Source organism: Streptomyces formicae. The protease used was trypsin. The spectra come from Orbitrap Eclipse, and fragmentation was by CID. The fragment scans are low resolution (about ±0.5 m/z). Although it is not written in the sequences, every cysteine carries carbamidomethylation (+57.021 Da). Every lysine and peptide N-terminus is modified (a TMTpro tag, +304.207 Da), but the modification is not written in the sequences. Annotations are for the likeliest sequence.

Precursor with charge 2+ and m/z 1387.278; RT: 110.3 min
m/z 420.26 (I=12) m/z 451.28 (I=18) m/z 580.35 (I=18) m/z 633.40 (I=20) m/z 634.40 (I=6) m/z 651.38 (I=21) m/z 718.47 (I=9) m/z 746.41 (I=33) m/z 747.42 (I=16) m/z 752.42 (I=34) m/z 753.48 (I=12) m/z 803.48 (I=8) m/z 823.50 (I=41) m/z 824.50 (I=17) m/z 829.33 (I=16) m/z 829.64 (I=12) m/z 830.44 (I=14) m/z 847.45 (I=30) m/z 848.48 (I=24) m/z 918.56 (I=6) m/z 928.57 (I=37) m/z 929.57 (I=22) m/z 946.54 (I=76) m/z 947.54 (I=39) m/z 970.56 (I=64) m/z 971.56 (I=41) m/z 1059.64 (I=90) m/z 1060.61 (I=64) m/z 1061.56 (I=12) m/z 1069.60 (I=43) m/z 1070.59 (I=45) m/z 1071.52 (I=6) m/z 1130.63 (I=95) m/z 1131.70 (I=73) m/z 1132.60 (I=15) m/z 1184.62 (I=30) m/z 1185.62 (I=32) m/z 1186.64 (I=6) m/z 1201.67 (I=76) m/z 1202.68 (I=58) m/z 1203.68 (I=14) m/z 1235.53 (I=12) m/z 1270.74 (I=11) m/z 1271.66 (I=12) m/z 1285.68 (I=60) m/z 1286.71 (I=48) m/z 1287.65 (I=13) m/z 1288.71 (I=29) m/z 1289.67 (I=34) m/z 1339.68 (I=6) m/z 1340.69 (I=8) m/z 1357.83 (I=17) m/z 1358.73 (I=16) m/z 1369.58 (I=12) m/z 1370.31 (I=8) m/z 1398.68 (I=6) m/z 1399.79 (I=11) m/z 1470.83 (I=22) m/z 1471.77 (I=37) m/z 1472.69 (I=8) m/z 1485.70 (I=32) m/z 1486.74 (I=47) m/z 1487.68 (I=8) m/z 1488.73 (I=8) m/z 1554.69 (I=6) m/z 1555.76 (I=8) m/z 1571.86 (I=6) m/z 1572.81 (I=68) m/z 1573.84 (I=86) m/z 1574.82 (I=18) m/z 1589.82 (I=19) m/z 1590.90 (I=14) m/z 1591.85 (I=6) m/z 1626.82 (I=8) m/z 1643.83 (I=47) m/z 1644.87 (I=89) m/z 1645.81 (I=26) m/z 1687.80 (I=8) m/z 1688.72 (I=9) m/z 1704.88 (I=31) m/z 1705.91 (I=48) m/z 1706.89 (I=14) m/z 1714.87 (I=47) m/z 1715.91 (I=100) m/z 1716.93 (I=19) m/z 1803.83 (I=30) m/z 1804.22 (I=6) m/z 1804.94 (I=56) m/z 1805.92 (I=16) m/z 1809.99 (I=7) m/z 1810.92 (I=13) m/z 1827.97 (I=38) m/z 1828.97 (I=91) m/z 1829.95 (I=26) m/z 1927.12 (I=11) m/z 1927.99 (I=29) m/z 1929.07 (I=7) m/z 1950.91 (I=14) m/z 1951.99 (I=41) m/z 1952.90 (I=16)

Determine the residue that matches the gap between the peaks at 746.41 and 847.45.
Taking the difference yields 101.04, in agreement with threonine (T), residue mass 101.05.

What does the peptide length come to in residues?
It contains 21 residues.

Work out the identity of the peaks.
451.28	y1
580.35	y2
651.38	y3
752.42	y4
823.50	y5
970.56	y6
1069.60	y7
1285.68	y9
1398.68	y10
1485.70	y11
1572.81	y12
1643.83	y13
1714.87	y14
1827.97	y15
1927.12	y16
420.26	b1
746.41	b4
847.45	b5
946.54	b6
1059.64	b7
1130.63	b8
1201.67	b9
1288.71	b10
1589.82	b13
1704.88	b14
1950.91	b16
1554.69	y12-H2O
1555.76	y12-NH3
1626.82	y13-NH3
1809.99	y15-H2O
1810.92	y15-NH3
829.33	b5-H2O
928.57	b6-H2O
1270.74	b10-H2O
1271.66	b10-NH3
1357.83	b11-H2O
1470.83	b12-H2O
1471.77	b12-NH3
1571.86	b13-H2O
1687.80	b14-NH3
718.47	a4
918.56	a6
633.40	b3 or y3-H2O
1184.62	y8 or b9-NH3
747.42	b4 isotope
753.48	y4 isotope
824.50	y5 isotope
947.54	b6 isotope
971.56	y6 isotope
1060.61	b7 isotope
1131.70	b8 isotope
1202.68	b9 isotope
1286.71	y9 isotope
1472.69	b12-NH3 isotope
1590.90	b13 isotope
1688.72	b14-NH3 isotope

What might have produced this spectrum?
DVNLTVLAASSLTDVFATAEK (0.99)

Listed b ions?
b1, b4, b5, b6, b7, b8, b9, b10, b13, b14 and b16.